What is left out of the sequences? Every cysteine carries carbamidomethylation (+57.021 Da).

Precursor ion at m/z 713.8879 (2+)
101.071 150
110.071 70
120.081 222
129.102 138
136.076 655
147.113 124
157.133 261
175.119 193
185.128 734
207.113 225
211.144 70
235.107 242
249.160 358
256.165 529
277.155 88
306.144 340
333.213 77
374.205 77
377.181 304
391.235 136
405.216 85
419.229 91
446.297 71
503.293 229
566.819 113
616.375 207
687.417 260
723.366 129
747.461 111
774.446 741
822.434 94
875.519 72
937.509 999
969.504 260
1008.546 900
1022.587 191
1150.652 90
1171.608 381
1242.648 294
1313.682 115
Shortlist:
#1 IAAYAYSALSQIR (secure, 99%)
Mods: none
Calculated monoisotopic mass: 1425.7616 Da
Taxon: Mus musculus
Residues the ladder does not order: S10-I12
Assignments: 175.12 -> y1 +R; 503.29 -> y4 +SQI; 616.38 -> y5 +L; 687.42 -> y6 +A; 774.45 -> y7 +S; 937.51 -> y8 +Y; 1008.55 -> y9 +A; 1171.61 -> y10 +Y; 1242.65 -> y11 +A; 1313.68 -> y12 +A; 185.13 -> b2 +IA; 256.17 -> b3 +A; 419.23 -> b4 +Y; 157.13 -> a2; 391.24 -> a4; 207.11 -> int. AY-CO; 235.11 -> int. AY; 306.14 -> int. AAY; 377.18 -> int. AAYA; 101.07 -> imm(Q); 136.08 -> imm(Y)

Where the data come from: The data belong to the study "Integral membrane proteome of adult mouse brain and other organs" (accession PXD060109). Organism: Mus musculus. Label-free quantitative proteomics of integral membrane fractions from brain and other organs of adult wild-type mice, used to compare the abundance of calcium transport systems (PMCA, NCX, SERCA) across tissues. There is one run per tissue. Experimental condition: genotype: wild type; material: lung; extract: integral membrane fraction (carbonate-extracted); time: adult. Digested with trypsin.